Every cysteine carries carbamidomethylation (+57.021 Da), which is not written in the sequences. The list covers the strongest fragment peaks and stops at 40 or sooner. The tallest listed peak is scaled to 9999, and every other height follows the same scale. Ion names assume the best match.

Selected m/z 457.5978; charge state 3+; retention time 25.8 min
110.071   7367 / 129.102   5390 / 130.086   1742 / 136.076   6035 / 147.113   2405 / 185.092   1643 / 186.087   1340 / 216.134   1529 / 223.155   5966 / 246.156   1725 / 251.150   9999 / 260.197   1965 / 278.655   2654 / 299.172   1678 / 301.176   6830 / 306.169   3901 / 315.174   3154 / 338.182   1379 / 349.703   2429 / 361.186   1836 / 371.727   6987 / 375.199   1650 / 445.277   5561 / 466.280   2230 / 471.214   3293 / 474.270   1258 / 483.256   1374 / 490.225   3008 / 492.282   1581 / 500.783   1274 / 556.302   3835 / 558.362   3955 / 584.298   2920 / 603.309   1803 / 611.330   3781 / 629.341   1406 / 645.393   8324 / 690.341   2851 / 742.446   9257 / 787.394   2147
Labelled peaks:
147.113,y1 +K
260.197,y2 +L
445.277,y4 +GQ
558.362,y5 +I
645.393,y6 +S
742.446,y7 +P
371.727,y7(2+)
251.150,b2 +HL
338.182,b3 +S
466.280,b4 +K
629.341,b5 +Y
315.174,b5(2+)
556.302,b10(2+)
129.102,y1-H2O
130.086,y1-NH3
611.330,b5-H2O
306.169,b5-H2O(2+)
223.155,a2
185.092,internal-PS
186.087,internal-GQ
216.134,internal-SK
299.172,internal-IGQ
483.256,internal-PSIGQ
492.282,internal-LSKY
110.071,Imm-H
136.076,Imm-Y
Interpretation: HLSKYPSIGQLK
ID confidence: firm, 99%
Modifications: none; Monoisotopic mass: 1369.7718 Da; Precursor error: -0.2 ppm; Intensity explained: 74%; Cleavages seen: 9 of 11

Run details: Sample conditions: run type: standard. Which fragmentation method? HCD. Origin: chemical peptide synthesis.